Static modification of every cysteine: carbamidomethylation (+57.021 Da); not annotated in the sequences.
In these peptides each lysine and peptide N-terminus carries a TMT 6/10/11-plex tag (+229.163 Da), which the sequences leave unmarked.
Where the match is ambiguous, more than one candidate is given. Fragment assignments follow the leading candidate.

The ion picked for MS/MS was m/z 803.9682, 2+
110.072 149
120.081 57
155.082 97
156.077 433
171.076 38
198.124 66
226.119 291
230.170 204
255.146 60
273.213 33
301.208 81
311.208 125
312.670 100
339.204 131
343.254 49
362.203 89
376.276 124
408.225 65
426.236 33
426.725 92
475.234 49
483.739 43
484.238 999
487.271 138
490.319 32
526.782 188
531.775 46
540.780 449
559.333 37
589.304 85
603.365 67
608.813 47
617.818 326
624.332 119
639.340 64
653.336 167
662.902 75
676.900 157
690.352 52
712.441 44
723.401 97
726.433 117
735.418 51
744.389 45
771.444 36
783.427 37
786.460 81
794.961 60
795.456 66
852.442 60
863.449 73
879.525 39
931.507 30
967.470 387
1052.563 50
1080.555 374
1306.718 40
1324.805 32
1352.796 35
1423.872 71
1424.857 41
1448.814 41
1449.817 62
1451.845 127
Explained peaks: 156.077 (y(1)), 255.146 (y(2)), 1306.718 (y(11)), 301.208 (b(1)), 879.525 (b(6)), 603.365 (b(9)++), 1352.796 (b(10)), 676.900 (b(10)++), 726.433 (b(11)++), 273.213 (a(1)), 794.961 (precursor-H2O++), 795.456 (precursor-NH3++), 110.072 (imm(H)), 120.081 (imm(F)), 230.170 (cleaved tag)
Shortlist:
1. APIRPDIVNFVH - 45%
Measured neutral mass: 1605.922 Da

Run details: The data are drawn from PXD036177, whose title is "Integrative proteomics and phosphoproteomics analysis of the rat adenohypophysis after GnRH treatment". Sample species: Rattus norvegicus. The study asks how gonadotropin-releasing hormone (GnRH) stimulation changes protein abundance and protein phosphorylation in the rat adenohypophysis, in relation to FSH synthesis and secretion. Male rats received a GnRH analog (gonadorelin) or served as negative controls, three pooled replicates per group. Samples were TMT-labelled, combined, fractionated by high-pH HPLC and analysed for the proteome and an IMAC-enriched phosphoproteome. Recorded for this sample: material: adenohypophysis; multiplexed conditions: negative control and GnRH (gonadorelin) treated. Enzyme: trypsin. MS/MS on Q Exactive HF, fragmentation by HCD.